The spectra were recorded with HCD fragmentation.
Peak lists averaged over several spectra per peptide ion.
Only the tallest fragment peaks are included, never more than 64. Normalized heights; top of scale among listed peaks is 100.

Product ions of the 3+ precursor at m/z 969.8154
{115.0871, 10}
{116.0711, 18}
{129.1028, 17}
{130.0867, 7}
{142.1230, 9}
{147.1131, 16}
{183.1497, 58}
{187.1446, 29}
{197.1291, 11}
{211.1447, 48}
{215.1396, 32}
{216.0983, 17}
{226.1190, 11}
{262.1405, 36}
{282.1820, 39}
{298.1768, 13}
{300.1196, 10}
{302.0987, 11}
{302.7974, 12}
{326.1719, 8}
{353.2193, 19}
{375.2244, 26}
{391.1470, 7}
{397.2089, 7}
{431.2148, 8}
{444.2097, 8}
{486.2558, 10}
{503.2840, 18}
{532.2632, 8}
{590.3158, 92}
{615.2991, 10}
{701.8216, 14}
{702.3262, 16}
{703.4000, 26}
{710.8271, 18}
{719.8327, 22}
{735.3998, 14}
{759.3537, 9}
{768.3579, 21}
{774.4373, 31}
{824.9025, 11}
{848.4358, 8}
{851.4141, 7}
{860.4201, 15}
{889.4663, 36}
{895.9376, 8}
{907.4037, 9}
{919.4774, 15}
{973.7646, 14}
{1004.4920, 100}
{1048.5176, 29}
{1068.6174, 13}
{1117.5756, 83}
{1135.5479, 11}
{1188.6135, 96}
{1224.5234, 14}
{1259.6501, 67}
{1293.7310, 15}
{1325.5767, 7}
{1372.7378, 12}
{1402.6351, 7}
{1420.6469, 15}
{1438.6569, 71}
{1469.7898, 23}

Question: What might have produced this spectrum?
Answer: LTTDTTSKAESTSDPLAALDDAISQIDK, 99%

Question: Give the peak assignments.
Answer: y1 +K = 147.1131; y2 +D = 262.1405; y3 +I = 375.2244; y4 +Q = 503.2840; y5 +S = 590.3158; y6 +I = 703.4000; y7 +A = 774.4373; y8 +D = 889.4663; y9 +D = 1004.4920; y10 +L = 1117.5756; y11 +A = 1188.6135; y12 +A = 1259.6501; y13 +L = 1372.7378; y14 +P = 1469.7898; y14²⁺ = 735.3998; b2 +LT = 215.1396; b4 +TD = 431.2148; b5 +T = 532.2632; b8 +TSK = 848.4358; b9 +A = 919.4774; b10 +E = 1048.5176; b11 +S = 1135.5479; b14 +TSD = 1438.6569; b14²⁺ = 719.8327; b15²⁺ +P = 768.3579; b16²⁺ +L = 824.9025; b17²⁺ +A = 860.4201; b18²⁺ +A = 895.9376; y1-H2O = 129.1028; y1-NH3 = 130.0867; y4-NH3 = 486.2558; b2-H2O = 197.1291; b3-H2O = 298.1768; b6-H2O = 615.2991; b7-H2O = 702.3262; b14-H2O = 1420.6469; b14-H2O²⁺ = 710.8271; b15-H2O²⁺ = 759.3537; b17-H2O²⁺ = 851.4141; a2 = 187.1446; int PL-CO = 183.1497; int PL = 211.1447; int SQ = 216.0983; int PLA = 282.1820; int SDP = 300.1196; int DDA = 302.0987; int DPL = 326.1719; int PLAA = 353.2193; int STSD = 391.1470; int DPLA = 397.2089; int SQID = 444.2097

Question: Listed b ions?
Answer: b2, b4, b5, b8, b9, b10, b11, b14, b15, b16, b17 and b18.